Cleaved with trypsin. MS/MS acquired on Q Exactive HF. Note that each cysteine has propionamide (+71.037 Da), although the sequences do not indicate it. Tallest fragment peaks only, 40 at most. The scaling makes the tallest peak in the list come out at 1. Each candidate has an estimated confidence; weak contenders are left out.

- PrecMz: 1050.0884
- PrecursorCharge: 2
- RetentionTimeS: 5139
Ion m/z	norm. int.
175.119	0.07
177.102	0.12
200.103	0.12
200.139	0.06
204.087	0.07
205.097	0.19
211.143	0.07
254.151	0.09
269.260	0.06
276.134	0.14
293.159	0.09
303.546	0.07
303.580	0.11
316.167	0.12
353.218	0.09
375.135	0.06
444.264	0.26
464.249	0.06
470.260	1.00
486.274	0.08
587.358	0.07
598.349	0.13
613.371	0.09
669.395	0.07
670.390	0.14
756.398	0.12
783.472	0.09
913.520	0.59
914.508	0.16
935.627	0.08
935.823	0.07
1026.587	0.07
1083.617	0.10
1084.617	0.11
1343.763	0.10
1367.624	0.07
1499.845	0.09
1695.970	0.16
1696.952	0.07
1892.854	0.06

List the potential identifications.
GFAQPVGVFLGIPFAKPPLGS (0.99)

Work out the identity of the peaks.
177.102: a2 | 200.103: int(AQ) | 200.139: int(AK) | 205.097: b2 | 211.143: int(IP) | 254.151: int(PVG) | 276.134: b3 | 353.218: int(PVGV) | 470.260: y5 | 598.349: y6 | 613.371: int(PVGVFL) | 669.395: y7 | 756.398: b8 | 913.520: y9 | 1026.587: y10 | 1083.617: y11 | 1084.617: y11 M+1 | 1343.763: y13 | 1499.845: y15 | 1695.970: y17

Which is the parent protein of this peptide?
Carboxylic ester hydrolase (BREH1, F6RL89), residues 43 to 63.